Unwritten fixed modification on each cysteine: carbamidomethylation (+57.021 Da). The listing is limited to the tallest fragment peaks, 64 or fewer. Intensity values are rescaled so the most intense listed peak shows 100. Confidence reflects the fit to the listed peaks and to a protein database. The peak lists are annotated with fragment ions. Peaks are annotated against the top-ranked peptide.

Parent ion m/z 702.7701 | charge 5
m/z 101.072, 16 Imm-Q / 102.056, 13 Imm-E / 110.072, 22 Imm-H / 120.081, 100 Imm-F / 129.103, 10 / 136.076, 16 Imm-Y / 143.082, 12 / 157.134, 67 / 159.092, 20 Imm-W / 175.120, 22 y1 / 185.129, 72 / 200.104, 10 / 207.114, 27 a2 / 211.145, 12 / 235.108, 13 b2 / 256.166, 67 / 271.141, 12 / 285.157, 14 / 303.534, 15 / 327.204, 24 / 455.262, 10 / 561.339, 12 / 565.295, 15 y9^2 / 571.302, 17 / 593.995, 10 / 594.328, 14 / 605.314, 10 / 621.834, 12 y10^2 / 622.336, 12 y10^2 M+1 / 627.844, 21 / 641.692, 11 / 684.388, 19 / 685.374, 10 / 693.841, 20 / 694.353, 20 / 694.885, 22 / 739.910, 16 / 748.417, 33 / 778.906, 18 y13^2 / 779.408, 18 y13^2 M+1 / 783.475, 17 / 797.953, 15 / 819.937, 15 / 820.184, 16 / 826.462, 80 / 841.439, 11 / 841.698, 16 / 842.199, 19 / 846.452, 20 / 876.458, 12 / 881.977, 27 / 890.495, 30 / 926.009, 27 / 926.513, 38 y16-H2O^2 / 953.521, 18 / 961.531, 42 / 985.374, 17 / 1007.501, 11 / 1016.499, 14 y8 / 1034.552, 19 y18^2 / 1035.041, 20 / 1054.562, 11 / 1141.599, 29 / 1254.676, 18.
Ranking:
* FSTITHSVTPPHHPTSILGAWIINHQYEAVR 0.60
Precursor neutral mass: 3508.814 Da
Apparently also in the isolation window: ALAAQGVQIISTGGTHALLER [z=3] - b2 = 185.129, b3 = 256.166, b4 = 327.204, b5 = 455.262, y9 = 953.521, y11 = 1141.599

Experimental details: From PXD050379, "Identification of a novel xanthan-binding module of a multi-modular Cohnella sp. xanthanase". Source species: Cohnella sp. Conditions of this sample: strain: 56 VKM B-36720; genome: JAZDQE000000000; material: culture supernatant (secretome); extract: in-gel tryptic digest. Enzyme: trypsin. Instrument: Q Exactive HF; fragmentation: HCD.